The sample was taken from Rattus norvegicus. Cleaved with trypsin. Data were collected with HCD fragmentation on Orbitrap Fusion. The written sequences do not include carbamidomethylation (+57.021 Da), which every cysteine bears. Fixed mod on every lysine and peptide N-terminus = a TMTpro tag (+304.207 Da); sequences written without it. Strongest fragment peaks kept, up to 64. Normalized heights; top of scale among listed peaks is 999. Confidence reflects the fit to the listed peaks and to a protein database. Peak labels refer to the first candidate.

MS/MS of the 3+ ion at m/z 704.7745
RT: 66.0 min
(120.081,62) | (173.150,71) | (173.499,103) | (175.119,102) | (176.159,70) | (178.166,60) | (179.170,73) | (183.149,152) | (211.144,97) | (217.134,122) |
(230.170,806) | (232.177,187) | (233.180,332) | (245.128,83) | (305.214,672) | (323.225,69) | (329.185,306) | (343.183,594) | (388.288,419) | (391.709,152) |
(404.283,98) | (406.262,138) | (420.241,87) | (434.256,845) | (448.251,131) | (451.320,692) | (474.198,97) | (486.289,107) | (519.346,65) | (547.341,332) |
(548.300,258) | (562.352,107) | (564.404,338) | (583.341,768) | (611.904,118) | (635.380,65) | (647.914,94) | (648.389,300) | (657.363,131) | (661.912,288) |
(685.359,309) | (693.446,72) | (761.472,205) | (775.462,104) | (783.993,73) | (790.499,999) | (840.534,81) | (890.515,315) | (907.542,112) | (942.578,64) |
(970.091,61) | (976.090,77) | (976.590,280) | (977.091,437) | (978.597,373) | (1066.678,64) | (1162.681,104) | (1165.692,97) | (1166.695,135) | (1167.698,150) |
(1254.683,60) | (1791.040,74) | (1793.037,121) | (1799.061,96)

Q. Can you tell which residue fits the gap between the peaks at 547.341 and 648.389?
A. The gap amounts to 101.048; the matching residue is threonine (T) at residue mass 101.048.

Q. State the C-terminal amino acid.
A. Residue: lysine (K).

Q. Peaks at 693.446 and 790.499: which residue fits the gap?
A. The separation is 97.053, consistent with proline (P) at residue mass 97.053.

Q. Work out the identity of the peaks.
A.
* 451.320 = y1
* 564.404 = y2
* 693.446 = y3
* 790.499 = y4
* 611.904 = y5++
* 434.256 = b1
* 547.341 = b2
* 648.389 = b3
* 761.472 = b4
* 890.515 = b5
* 661.912 = b6++
* 406.262 = a1
* 519.346 = a2
* 305.214 = whole tag

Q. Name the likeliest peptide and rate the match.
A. ELTLEKPELK, probability 0.99

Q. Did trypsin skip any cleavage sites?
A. No.

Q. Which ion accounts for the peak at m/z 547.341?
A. The ion at m/z 547.341 is b2, corresponding to the first 2 residues (EL), charge 1+.

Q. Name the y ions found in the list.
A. y1, y2, y3, y4 and y5.

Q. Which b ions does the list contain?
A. b1, b2, b3, b4, b5 and b6.